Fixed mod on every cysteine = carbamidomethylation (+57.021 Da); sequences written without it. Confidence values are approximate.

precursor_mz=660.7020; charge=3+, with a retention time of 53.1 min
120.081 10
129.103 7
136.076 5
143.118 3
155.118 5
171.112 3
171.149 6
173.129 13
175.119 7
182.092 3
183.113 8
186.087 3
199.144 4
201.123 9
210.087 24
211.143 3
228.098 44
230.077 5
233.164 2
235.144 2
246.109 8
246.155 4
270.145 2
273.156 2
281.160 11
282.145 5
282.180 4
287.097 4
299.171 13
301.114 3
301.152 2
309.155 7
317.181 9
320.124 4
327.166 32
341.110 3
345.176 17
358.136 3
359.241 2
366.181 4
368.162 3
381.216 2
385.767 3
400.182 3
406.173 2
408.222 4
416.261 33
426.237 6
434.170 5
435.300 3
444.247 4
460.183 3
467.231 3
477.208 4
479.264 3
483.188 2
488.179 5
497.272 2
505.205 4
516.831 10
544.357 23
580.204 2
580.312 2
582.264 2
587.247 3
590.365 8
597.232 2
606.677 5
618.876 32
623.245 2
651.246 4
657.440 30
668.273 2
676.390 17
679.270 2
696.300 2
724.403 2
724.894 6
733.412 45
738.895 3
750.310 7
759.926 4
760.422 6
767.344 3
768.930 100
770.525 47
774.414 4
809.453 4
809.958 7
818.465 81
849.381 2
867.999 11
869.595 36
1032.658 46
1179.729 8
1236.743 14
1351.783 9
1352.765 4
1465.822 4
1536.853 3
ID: GSTVVANDGFYVILKGLAR
How sure: firm
PTMs: none
Chemical formula: C90H146N24O26
Theoretical neutral mass: 1979.0840 Da
Explained intensity: 83%
Observed mass: 1979.084 Da
Annotation:
  120.081 immonium F
  136.076 immonium Y
  143.118 internal-VA-CO
  171.112 internal-VA
  171.149 internal-VV-CO
  173.129 internal-TV-CO
  175.119 y1
  183.113 internal-TV-H2O
  186.087 internal-AN
  199.144 internal-VV
  201.123 internal-TV
  228.098 b3-H2O
  230.077 internal-ND
  246.109 b3
  246.155 y2
  287.097 internal-NDG
  301.114 internal-AND
  317.181 a4
  320.124 internal-DGF
  327.166 b4-H2O
  345.176 b4
  358.136 internal-ANDG
  359.241 y3
  368.162 internal-GFY
  385.767 y7++
  400.182 internal-VAND
  416.261 y4
  426.237 b5-H2O
  434.170 internal-NDGF
  435.300 y8++
  444.247 b5
  467.231 internal-GFYV
  483.188 internal-DGFY
  497.272 b6-H2O
  516.831 y9++
  544.357 y5
  590.365 y10++
  618.876 y11++
  657.440 y6
  676.390 y12++
  724.403 y13-H2O++
  724.894 y13-NH3++
  733.412 y13++
  759.926 y14-H2O++
  760.422 y14-NH3++
  768.930 y14++
  770.525 y7
  774.414 b15-NH3++
  809.453 y15-H2O++
  809.958 y15-NH3++
  818.465 y15++
  867.999 y16++
  869.595 y8
  1032.658 y9
  1179.729 y10
  1236.743 y11
  1351.783 y12
  1465.822 y13
  1536.853 y14

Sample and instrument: Conditions of this sample: run type: standard. Spectra were acquired by HCD fragmentation. These are synthetic peptides, not a digest.